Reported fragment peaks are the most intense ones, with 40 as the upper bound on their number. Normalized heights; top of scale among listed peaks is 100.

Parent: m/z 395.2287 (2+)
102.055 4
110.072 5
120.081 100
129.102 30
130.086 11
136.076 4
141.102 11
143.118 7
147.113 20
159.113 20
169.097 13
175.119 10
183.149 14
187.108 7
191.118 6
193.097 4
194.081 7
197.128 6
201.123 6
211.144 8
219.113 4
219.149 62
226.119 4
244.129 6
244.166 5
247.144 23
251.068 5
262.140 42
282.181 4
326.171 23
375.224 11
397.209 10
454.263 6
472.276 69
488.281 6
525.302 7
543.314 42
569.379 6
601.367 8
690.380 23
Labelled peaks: 120.081: immonium F, 129.102: y1-H2O, 130.086: y1-NH3, 141.102: int AP-CO, 147.113: y1, 169.097: int AP, 183.149: int PL-CO, 191.118: int FA-CO, 211.144: int PL, 219.113: int FA, 219.149: a2, 244.129: y2-H2O, 247.144: b2, 262.140: y2, 282.181: int APL, 326.171: int PLD, 375.224: y3, 397.209: int APLD, 454.263: y4-H2O, 472.276: y4, 525.302: y5-H2O, 543.314: y5, 690.380: y6
Interpretation: VFAPLDK (0.99)
Mods: none | Chemical formula: C38H60N8O10 | Precursor error: -0.5 ppm | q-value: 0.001 | From protein: FAS1 domain-containing protein (D9Q98_008149, A0A9D4TG59) | Protein positions: 93-99 | Organism: Chlorella vulgaris | Precursor neutral mass: 788.443 Da | Peptide ends: one end was not made by the enzyme | Residues whose order the peaks leave open: none

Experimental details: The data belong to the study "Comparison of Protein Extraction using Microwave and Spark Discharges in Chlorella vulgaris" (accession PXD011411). Organism(s): Chlorella vulgaris. The sample: material: whole cells; treatment: spark discharge; extract: pellet; time: directly processed. The protease here was trypsin. Mass spectrometer Q Exactive, fragmentation HCD.